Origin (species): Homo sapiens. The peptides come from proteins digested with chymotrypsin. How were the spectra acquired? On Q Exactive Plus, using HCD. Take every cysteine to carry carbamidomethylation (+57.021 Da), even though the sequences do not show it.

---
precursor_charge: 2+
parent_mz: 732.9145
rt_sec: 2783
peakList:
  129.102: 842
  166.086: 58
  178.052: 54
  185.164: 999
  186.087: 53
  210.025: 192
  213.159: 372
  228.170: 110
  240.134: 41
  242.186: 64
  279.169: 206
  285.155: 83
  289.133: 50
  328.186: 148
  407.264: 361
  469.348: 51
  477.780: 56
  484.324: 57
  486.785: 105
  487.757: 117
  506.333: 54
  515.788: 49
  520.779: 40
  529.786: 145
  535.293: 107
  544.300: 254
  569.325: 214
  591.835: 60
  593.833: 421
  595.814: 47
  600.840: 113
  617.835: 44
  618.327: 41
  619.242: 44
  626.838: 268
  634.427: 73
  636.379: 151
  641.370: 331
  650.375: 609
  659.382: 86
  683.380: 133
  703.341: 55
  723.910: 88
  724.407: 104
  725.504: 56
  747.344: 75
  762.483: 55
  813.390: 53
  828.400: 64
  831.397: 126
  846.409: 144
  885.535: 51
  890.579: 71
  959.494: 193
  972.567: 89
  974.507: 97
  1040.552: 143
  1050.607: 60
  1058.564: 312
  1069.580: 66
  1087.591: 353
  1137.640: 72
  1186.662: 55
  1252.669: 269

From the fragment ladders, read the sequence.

The uncharged mass of the precursor at m/z 732.9145 (2+) is 1463.814 Da.

Series: y; read from: C-terminus; start: water plus a proton (19.018):
y1 166.086: +147.068 = F
y2 279.169: +113.083 = L/I
y3 407.264: +128.095 = K
y4 506.333: +99.069 = V
y5 634.427: +128.094 = K
y6 762.483: +128.056 = Q
y7 890.579: +128.096 = K
y8 1050.607: +160.028 = C(+57.02)
y9 1137.640: +87.033 = S
y10 1252.669: +115.029 = D
Delta mass, final y ion to intact peptide (MH+): 212.15 = a gap, perhaps L/I + V

b-ion ladder, read starting at the N-terminus, from a single proton (1.007):
b2 213.159: +212.152 = a gap, perhaps L/I + V
b3 328.186: +115.027 = D
b 703.341: +375.155 = a gap that this step does not resolve
b 831.397: +128.056 = Q
b 959.494: +128.097 = K
b 1058.564: +99.070 = V
b 1186.662: +128.098 = K
How far from the last b ion to MH+ minus water? 260.15 = a gap, perhaps F + L/I

Combined: [212.152 Da]DSCKQKVKLF. These steps give only the mass of each gap. Leu and Ile weigh the same, so both are written L.

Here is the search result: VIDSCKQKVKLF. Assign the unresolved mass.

212.152 Da is VI, whose residues add up to 212.152.
Whole peptide: calculated 1463.817 Da, measured 1463.814.

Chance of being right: 0.99
Assignments: 166.09 y1, 185.16 a2, 213.16 b2, 228.17 int. KV, 242.19 int. KL, 279.17 y2, 289.13 int. CK, 328.19 b3, 407.26 y3, 469.35 int. KVKL, 484.32 int. KQKV, 506.33 y4, 520.78 b9-18^2, 529.79 b9^2, 569.33 y9^2, 593.83 b10^2, 617.84 y10-18^2, 618.33 y10-17^2, 626.84 y10^2, 634.43 y5, 641.37 b11-18^2, 650.38 b11^2, 683.38 y11^2, 703.34 b6, 723.91 parent-18^2, 724.41 parent-17^2, 762.48 y6, 813.39 b7-18, 831.40 b7, 890.58 y7, 959.49 b8, 1040.55 b9-18, 1050.61 y8, 1058.56 b9, 1137.64 y9, 1186.66 b10, 1252.67 y10